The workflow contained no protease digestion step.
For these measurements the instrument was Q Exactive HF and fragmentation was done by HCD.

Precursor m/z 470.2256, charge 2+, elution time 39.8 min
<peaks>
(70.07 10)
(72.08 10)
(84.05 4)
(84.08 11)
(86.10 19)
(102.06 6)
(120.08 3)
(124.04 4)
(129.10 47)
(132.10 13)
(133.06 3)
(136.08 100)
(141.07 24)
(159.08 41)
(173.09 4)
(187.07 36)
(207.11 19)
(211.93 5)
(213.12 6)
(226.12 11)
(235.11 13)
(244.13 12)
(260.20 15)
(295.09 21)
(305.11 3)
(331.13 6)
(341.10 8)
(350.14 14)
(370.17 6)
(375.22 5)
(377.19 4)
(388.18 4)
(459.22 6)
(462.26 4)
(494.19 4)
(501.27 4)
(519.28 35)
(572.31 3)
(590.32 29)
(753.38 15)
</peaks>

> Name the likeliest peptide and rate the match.
GEYAGSDKL
P(correct): 99%

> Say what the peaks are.
136.08 Y immonium, 159.08 a2, 187.07 b2, 519.28 y5, 590.32 y6, 207.11 internal YA-CO, 86.10 L/I immonium, 753.38 y7, 260.20 y2, 350.14 b3, 132.10 y1, 235.11 internal YA, 244.13 internal DK, 84.08 K-NH3 immonium, 102.06 E immonium, 331.13 internal AGSD, 375.22 y3, 501.27 y5-H2O, 388.18 internal GSDK, 462.26 y4, 84.05 E-H2O immonium, 377.19 y7²⁺, 572.31 y6-H2O

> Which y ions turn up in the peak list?
y1, y2, y3, y4, y5, y6 and y7.

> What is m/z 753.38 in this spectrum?
Ion: y7. m/z: 753.38. Corresponds to the last 7 residues (YAGSDKL), charge 1+.

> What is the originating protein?
DENN domain-containing protein 1A (DENND1A, Q8TEH3), residues 392 to 400.